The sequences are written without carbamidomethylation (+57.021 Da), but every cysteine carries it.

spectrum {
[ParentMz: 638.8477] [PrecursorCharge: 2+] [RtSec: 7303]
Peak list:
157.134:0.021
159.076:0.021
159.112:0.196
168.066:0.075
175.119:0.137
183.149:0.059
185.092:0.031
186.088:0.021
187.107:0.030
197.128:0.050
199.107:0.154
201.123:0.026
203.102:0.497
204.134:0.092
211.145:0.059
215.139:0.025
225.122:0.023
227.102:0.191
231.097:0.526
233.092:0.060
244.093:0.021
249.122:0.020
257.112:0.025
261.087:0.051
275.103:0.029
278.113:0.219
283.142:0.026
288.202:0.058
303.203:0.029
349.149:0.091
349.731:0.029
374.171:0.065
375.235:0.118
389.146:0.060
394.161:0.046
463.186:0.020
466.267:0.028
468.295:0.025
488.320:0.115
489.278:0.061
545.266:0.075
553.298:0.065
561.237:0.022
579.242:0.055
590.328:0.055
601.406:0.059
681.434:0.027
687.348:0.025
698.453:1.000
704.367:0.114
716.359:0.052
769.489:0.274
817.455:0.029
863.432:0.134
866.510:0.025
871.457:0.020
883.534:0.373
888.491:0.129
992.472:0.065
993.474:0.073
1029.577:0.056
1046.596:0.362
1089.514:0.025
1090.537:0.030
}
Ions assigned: y1 at 175.119; internal-PI-CO at 183.149; internal-NA at 186.088; internal-LS at 201.123; a2 at 203.102; internal-PI at 211.145; b2 at 231.097; internal-YN at 278.113; internal-NAP at 283.142; y2 at 288.202; internal-YNA at 349.149; y6++ at 349.731; y3 at 375.235; b3 at 394.161; y4 at 488.320; b5 at 579.242; y5 at 601.406; y6-NH3 at 681.434; y6 at 698.453; y7 at 769.489; y8-NH3 at 866.510; y8 at 883.534; y9-NH3 at 1029.577; y9 at 1046.596
Rank 1: TEYNAPILSIR (prob. 99%)
Modified residues: none
Elemental formula: C57H93N15O18
Mass error: -1.1 ppm
Matched intensity: 65%
Neutral mass: 1275.681 Da
Order not shown by the fragments: T1-E2

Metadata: The sample originates from Pseudomonas aeruginosa PAO1. Sample details: material: cells; medium: M9 minimal medium; time: 16 h (mid-log phase). enzyme=trypsin. The data come from Q Exactive.